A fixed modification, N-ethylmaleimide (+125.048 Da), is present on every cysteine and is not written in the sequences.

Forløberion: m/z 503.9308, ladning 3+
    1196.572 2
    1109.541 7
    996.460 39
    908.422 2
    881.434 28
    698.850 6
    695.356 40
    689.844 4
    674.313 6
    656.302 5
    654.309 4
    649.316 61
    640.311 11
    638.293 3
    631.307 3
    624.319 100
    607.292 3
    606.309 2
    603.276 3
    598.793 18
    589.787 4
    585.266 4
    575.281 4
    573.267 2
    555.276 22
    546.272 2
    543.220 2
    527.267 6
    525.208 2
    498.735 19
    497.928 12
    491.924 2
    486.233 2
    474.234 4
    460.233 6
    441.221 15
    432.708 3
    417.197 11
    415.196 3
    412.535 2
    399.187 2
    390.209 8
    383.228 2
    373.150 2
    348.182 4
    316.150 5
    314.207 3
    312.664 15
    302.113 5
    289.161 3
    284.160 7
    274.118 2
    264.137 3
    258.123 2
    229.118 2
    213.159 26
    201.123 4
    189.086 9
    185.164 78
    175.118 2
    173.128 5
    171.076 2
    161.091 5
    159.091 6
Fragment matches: 175.118 y1 +R | 289.161 y2 +N | 390.209 y3 +T | 527.267 y4 +H | 264.137 y4++ | 624.319 y5 +P | 312.664 y5++ | 695.356 y6 +A | 348.182 y6++ | 881.434 y7 +W | 441.221 y7++ | 996.460 y8 +D | 498.735 y8++ | 1109.541 y9 +I | 555.276 y9++ | 1196.572 y10 +S | 598.793 y10++ | 649.316 y11++ +T | 698.850 y12++ +V | 213.159 b2 +LV | 314.207 b3 +T | 606.309 y5-H2O | 607.292 y5-NH3 | 432.708 y7-NH3++ | 546.272 y9-H2O++ | 589.787 y10-H2O++ | 640.311 y11-H2O++ | 689.844 y12-H2O++ | 383.228 b4-H2O | 185.164 a2 | 497.928 precursor-H2O+++ | 161.091 int. TS-CO | 171.076 int. TS-H2O | 173.128 int. VT-CO | 189.086 int. TS | 201.123 int. VT | 229.118 int. ID | 258.123 int. WA | 274.118 int. DW-CO | 302.113 int. DW | 316.150 int. SID | 373.150 int. DWA | 415.196 int. IDW | 417.197 int. TSID | 486.233 int. IDWA | 159.091 immonium W
Putative peptide: LVTSIDWAPHTNR
Confidence: 0.99
Mods: none
Elemental formula: C67H104N20O20
Calculated mass: 1508.7736 Da
Backbone bonds with an ion: 12 of 12
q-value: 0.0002
Precursor neutral mass: 1508.771 Da
Order not fixed by the main ion series: none

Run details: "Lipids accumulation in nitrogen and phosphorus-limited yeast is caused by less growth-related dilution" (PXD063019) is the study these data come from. The study covers Yarrowia lipolytica and Rhodotorula toruloides. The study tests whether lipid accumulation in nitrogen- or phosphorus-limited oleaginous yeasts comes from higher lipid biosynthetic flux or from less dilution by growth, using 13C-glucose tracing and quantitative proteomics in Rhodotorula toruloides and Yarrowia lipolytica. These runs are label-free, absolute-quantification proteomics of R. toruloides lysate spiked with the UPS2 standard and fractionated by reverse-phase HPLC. The sample: strain: IFO0880; material: cells; method: label-free data-dependent acquisition, Orbitrap Fusion Lumos. Enzyme used for proteolysis: trypsin. Spectra were acquired by HCD fragmentation.